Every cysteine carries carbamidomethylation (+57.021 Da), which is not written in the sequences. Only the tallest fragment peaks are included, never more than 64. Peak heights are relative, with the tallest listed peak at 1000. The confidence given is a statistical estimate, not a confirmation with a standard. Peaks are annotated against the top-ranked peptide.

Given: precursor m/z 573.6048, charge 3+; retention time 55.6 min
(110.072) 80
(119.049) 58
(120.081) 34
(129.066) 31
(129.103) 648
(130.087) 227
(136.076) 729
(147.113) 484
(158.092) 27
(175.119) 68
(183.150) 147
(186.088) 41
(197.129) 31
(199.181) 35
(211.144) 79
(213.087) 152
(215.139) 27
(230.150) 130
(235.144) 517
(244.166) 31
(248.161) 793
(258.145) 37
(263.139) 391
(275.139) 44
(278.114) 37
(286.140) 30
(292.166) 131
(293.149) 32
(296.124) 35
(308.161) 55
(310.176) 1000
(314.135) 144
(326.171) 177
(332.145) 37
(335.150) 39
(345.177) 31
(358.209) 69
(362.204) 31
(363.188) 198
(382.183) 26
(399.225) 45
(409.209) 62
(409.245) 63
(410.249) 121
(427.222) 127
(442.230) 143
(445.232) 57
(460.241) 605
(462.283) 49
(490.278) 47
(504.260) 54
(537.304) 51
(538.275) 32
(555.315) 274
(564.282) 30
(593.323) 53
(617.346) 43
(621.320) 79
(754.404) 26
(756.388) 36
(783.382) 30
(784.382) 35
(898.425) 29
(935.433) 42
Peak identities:
* 120.081 = immonium F
* 129.103 = y1-H2O
* 130.087 = y1-NH3
* 136.076 = immonium Y
* 147.113 = y1
* 258.145 = y2-NH3
* 345.177 = y3-NH3
* 362.204 = y3
* 462.283 = a4
* 490.278 = b4
* 564.282 = y5
* 593.323 = a5
* 621.320 = b5
* 756.388 = a6
* 784.382 = b6
* 898.425 = b7
* 935.433 = y8
Proposed peptide: RFSVMYNEQMASQK (confidence 98%)
Mods: none
Chemical formula: C73H115N21O23S2
Theoretical neutral mass: 1717.7916 Da
Precursor error: +0.6 ppm
Explained intensity: 29%
Cleavages seen: 7 of 13
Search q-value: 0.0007
Protein's organism: Mus musculus
Neutral mass: 1717.793 Da
Order not fixed by the main ion series: R1-V4, E8-Q9, M10-A11, S12-Q13

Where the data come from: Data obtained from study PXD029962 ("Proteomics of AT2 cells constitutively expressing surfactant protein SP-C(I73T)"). Source species: Mus musculus. Proteins were subjected to digestion with trypsin. Precursors were fragmented using HCD; instrument: Q Exactive HF.